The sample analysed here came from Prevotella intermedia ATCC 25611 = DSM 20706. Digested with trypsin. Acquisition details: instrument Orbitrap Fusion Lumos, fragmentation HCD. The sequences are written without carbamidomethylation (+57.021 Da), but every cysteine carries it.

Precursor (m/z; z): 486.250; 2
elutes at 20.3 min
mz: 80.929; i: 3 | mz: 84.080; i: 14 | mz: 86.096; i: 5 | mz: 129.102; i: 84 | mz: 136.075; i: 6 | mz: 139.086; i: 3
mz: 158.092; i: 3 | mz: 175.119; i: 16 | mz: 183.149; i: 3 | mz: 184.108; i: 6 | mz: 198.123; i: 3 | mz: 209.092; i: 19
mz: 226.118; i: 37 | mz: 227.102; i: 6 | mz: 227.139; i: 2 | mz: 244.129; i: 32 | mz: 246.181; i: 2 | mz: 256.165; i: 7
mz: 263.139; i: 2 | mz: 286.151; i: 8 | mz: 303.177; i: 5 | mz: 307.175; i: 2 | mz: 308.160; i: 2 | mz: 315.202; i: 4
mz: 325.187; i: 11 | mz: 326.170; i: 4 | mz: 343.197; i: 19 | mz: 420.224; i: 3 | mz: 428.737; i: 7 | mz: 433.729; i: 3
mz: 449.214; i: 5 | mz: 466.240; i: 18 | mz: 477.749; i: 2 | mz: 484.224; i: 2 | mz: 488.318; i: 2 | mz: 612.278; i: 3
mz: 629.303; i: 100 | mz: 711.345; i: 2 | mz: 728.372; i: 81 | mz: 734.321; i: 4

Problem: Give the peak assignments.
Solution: 175.119 (y1) | 466.240 (y4) | 629.303 (y5) | 728.372 (y6) | 244.129 (b2) | 343.197 (b3) | 158.092 (y1-NH3) | 449.214 (y4-NH3) | 612.278 (y5-NH3) | 711.345 (y6-NH3) | 226.118 (b2-H2O) | 227.102 (b2-NH3) | 325.187 (b3-H2O) | 326.170 (b3-NH3) | 315.202 (a3) | 263.139 (int(VY)) | 84.080 (Imm-K-NH3) | 136.075 (Imm-Y)

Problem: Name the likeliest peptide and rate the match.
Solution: KDVYAGYR
Estimated probability: 95%
Lower-ranked matches: DKVYAGYR [5%]
The order of two neighbouring residues is in doubt.

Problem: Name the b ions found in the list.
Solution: b2 and b3.

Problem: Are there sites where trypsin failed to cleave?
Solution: Yes; the enzyme missed 1, after K1.

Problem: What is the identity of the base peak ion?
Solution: The peak at m/z 629.303 comes from y5, that is, the last 5 residues (YAGYR), charge 1+.